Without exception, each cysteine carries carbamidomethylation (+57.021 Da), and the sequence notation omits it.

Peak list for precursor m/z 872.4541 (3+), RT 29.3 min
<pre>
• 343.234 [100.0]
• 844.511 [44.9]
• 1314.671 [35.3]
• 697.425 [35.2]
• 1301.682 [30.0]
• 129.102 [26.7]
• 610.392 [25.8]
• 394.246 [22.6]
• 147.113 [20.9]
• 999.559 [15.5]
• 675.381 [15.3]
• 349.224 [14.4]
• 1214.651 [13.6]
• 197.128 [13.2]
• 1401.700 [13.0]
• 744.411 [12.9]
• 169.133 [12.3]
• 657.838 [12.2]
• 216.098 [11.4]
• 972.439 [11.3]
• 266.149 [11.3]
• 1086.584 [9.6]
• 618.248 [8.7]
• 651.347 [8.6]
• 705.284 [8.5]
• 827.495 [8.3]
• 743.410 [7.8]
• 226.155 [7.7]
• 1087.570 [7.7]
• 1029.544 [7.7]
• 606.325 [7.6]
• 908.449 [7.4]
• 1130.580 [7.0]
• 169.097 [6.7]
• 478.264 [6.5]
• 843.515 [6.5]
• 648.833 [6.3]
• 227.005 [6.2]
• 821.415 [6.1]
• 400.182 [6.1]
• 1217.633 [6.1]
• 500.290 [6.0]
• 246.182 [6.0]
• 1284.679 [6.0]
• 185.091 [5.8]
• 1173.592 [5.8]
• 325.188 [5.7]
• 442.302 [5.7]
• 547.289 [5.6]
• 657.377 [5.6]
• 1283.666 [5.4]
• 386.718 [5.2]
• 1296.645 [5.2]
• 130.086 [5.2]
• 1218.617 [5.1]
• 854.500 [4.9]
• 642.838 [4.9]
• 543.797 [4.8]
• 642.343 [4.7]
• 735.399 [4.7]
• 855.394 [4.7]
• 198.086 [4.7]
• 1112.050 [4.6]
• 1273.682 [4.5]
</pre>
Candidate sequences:
* KPPAPPSPVQSQSPSTNW(diox)SPAVPVK, 0.85
Mods: dioxidation on W18; Calculated mass: 2614.3391 Da; Bond coverage: 16 of 24; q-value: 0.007; Protein: Serine/arginine repetitive matrix protein 1 (SRRM1, Q8IYB3); Protein positions: 763-787; Observed mass: 2614.340 Da; Residues whose order the peaks leave open: K1-P2, P3-A4, P5-S7, V9-Q10, P14-S15, N17-W18, P20-A21
Peak identities: 129.102 [y1-H2O]; 130.086 [y1-NH3]; 147.113 [y1]; 169.097 [int(PA)]; 169.133 [int(PV-CO)]; 185.091 [int(PS)]; 197.128 [int(PV)]; 198.086 [int(QS-H2O)]; 216.098 [int(QS)]; 226.155 [b2]; 246.182 [y2]; 266.149 [int(PPA)]; 325.188 [int(PVQ)]; 343.234 [y3]; 386.718 [b8++]; 394.246 [b4]; 400.182 [int(SQSP)]; 442.302 [y4]; 478.264 [int(PPSPV)]; 500.290 [b10++]; 543.797 [b11++]; 547.289 [int(PPAPPS)]; 606.325 [int(PPSPVQ)]; 610.392 [y6]; 618.248 [int(PSTNW(diox))]; 642.343 [b13-H2O++]; 642.838 [b13-NH3++]; 648.833 [y12-H2O++]; 651.347 [b13++]; 657.377 [b7-H2O]; 657.838 [y12++]; 675.381 [b7]; 697.425 [y7]; 705.284 [int(PSTNW(diox)S)]; 999.559 [b10]; 1029.544 [y9]; 1086.584 [b11]; 1130.580 [y10]; 1214.651 [b12]; 1273.682 [a13]; 1283.666 [b13-H2O]; 1284.679 [b13-H2O 13C]; 1296.645 [y12-H2O]; 1301.682 [b13]; 1314.671 [y12]; 1401.700 [y13]

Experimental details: The origin of the sample is Homo sapiens. Protein digestion was performed with trypsin. MS instrument: Orbitrap Exploris 480 | fragmentation: HCD.